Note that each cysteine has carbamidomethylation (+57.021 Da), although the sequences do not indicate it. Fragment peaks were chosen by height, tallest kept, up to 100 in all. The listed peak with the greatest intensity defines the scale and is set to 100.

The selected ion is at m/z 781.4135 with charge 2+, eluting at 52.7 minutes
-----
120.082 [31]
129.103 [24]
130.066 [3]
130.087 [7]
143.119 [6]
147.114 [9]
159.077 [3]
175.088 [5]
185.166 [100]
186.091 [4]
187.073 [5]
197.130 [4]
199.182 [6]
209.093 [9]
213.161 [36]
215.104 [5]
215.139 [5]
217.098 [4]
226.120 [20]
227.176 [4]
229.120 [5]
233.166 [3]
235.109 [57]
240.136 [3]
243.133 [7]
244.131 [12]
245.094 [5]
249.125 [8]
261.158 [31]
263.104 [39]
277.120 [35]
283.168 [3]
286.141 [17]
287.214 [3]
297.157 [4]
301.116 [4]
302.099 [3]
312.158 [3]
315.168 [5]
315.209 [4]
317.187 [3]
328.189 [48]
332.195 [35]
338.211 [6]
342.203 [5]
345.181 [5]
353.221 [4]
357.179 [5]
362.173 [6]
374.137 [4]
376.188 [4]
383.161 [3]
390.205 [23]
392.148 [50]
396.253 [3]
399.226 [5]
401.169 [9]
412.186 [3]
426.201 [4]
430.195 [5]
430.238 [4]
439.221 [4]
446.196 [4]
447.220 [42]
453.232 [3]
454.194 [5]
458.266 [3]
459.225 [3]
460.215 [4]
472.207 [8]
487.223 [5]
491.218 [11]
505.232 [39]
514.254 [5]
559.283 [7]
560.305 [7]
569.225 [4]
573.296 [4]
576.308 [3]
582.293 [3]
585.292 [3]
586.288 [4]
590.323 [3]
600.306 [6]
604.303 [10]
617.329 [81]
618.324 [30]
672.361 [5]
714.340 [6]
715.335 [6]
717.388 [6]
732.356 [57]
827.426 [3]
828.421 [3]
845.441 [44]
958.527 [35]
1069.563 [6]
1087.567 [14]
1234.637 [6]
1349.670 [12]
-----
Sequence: IVDFELLDGIDANK
Est. probability: 99%
Modified residues: none
Calculated monoisotopic mass: 1560.8035 Da
Share of listed intensity explained: 81%
From protein: Polyunsaturated fatty acid 5-lipoxygenase (ALOX5, P09917)
Interpreted peaks: 120.082 is imm F; 129.103 is y1-H2O; 130.087 is y1-NH3; 147.114 is y1; 159.077 is DA-CO internal; 185.166 is a2; 187.073 is DA internal; 199.182 is LL-CO internal; 213.161 is b2; 215.104 is VD internal; 227.176 is LL internal; 229.120 is LD internal; 235.109 is DF-CO internal; 244.131 is y2-NH3; 249.125 is FE-CO internal; 261.158 is y2; 263.104 is DF internal; 277.120 is FE internal; 286.141 is LDG internal; 301.116 is DAN internal; 315.168 is y3-NH3; 328.189 is b3; 332.195 is y3; 342.203 is LLD internal; 357.179 is GIDA internal; 362.173 is VDF internal; 374.137 is DFE-H2O internal; 390.205 is FEL internal; 392.148 is DFE internal; 399.226 is LLDG internal; 401.169 is DGID internal; 430.195 is y4-NH3; 447.220 is y4; 491.218 is VDFE internal; 505.232 is DFEL internal; 560.305 is y5; 576.308 is a5; 586.288 is b5-H2O; 600.306 is y6-NH3; 604.303 is b5; 617.329 is y6; 714.340 is y7-H2O; 715.335 is y7-NH3; 717.388 is b6; 732.356 is y7; 827.426 is y8-H2O; 828.421 is y8-NH3; 845.441 is y8; 958.527 is y9; 1069.563 is y10-H2O; 1087.567 is y10; 1234.637 is y11; 1349.670 is y12

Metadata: This sample is of Homo sapiens origin. The fragments were produced by HCD.